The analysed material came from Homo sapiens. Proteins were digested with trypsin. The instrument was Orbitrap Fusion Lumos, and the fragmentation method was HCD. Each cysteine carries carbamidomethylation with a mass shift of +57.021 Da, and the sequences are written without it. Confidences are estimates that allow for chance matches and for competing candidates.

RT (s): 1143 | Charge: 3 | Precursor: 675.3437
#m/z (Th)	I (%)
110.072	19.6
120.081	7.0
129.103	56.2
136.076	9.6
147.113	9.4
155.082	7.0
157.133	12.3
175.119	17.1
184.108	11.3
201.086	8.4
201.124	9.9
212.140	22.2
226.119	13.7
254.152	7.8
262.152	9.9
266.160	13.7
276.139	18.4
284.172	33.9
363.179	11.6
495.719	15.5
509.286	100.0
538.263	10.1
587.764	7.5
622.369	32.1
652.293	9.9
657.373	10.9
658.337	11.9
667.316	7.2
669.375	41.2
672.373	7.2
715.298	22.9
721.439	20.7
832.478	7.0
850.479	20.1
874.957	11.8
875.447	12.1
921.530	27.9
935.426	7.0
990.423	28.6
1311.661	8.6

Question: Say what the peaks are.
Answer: 147.113 y1, 284.172 y2, 509.286 y4, 622.369 y5, 721.439 y6, 850.479 y7, 921.530 y8, 874.957 y17²⁺, 276.139 b2, 990.423 b10, 495.719 b10²⁺, 652.293 b13²⁺, 129.103 y1-H2O, 266.160 y2-H2O, 832.478 y7-H2O, 212.140 b2-CH4SO, 155.082 int(PG), 201.086 int(AE), 226.119 int(PQ), 363.179 int(PQH), 110.072 immonium H

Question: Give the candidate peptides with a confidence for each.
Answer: M[+15.9949]KPGATGESDLAEVLPQHK (prob. 99%)

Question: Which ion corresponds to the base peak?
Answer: For m/z 509.286, the assignment is y4: the last 4 residues (PQHK), charge 1+.

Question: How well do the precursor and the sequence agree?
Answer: The theoretical value, m/z 675.3421, yields a relative error of +2.4 ppm.